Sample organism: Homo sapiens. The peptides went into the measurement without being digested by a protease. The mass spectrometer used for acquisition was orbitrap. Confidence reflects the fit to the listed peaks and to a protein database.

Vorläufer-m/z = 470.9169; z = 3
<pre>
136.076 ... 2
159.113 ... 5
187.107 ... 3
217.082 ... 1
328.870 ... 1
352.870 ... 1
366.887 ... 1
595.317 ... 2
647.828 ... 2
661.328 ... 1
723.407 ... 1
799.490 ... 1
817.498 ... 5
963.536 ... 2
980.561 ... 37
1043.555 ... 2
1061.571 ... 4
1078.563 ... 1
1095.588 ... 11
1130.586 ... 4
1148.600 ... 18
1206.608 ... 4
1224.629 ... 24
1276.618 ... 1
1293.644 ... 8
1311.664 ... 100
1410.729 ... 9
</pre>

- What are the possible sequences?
  VSEDTRKGTVRY
Estimated confidence: almost certain
Lower-ranked matches: nothing close

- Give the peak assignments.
  136.076 -> imm. Y | 159.113 -> a2 | 187.107 -> b2 | 217.082 -> int SE | 595.317 -> y5 | 647.828 -> y11-17(2+) | 723.407 -> y6 | 963.536 -> y8-17 | 980.561 -> y8 | 1078.563 -> y9-17 | 1095.588 -> y9 | 1224.629 -> y10 | 1293.644 -> y11-18 | 1311.664 -> y11 | 1410.729 -> precursor

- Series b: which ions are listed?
  b2.

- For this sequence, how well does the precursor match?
  Theory gives m/z 470.9160; the error is then +1.8 ppm.

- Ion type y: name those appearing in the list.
  y5, y6, y8, y9, y10 and y11.

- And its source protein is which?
  Nuclear protein localization protein 4 homolog (NPLOC4, Q8TAT6), residues 316 to 327.